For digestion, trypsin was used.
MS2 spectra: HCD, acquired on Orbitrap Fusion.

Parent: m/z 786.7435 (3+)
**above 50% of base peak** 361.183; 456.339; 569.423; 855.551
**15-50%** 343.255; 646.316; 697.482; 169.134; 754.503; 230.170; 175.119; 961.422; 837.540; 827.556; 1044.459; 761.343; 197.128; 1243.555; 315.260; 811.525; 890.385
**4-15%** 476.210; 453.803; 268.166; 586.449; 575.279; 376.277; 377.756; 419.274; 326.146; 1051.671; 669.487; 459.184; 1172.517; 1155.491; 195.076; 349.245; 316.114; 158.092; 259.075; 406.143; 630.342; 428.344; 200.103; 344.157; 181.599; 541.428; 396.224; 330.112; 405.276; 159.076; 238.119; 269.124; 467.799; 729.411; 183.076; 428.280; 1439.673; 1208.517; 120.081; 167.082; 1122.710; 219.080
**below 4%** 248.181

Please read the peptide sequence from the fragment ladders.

The precursor, m/z 786.7435 with charge state 3+, has neutral mass 2357.209 Da.

y ions: C-terminus first, starting mass water plus a proton (19.018):
y1 175.119: +156.101 = R
y 361.183: +186.064 = possibly W, or A + D, or E + G
y 476.210: +115.027 = D
y 575.279: +99.069 = V
y 646.316: +71.037 = A
y 761.343: +115.027 = D
y 890.385: +129.042 = E
y 961.422: +71.037 = A
Step from the last y ion to MH+: 1396.79 = an open gap

The b ions, taken from the N-terminus, build up from a proton (1.007):
b1 343.255: +342.248 = L/I with the terminal +229.16
b2 456.339: +113.084 = L/I
b3 569.423: +113.084 = L/I
b4 697.482: +128.059 = Q
b5 754.503: +57.021 = G
b6 855.551: +101.048 = T
b8 1051.671: +196.120 = possibly P + V
b9 1122.710: +71.039 = A

The complement of y 961.422 lies 275.09 from b 1122.710: possibly M(+15.99) + Q

That gives (+229.16)-LLLQGT[196.120]A[275.09]AEDAVD[186.064]R; these steps do not settle the rest. Leu and Ile weigh the same, so both are written L.

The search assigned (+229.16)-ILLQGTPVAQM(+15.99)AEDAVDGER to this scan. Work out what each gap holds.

196.120: PV, 196.121 by calculation
275.09: QM(+15.99), 275.094 by calculation
186.064: GE, 186.064 by calculation
Its calculated mass is 2357.210 Da, and the precursor gives 2357.209.

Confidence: confident
Peak annotations: y1 = 175.12, y3 = 361.18, y4 = 476.21, y5 = 575.28, y6 = 646.32, y7 = 761.34, y8 = 890.39, y9 = 961.42, b1 = 343.26, b2 = 456.34, b3 = 569.42, b4 = 697.48, b5 = 754.50, b6 = 855.55, b8 = 1051.67, b9 = 1122.71, y1-NH3 = 158.09, y3-NH3 = 344.16, y4-NH3 = 459.18, y10-CH4SO = 1044.46, y11-CH4SO = 1172.52, y12-CH4SO = 1243.56, y14-CH4SO = 1439.67, b6-H2O = 837.54, a1 = 315.26, a2 = 428.34, a3 = 541.43, a4 = 669.49, a6 = 827.56, int(GT) = 159.08, int(PV-CO) = 169.13, int(PV) = 197.13, int(AQ) = 200.10, int(M(+15.99)A) = 219.08, int(PVA) = 268.17, int(AED) = 316.11, int(PVAQ) = 396.22, tag ion = 230.17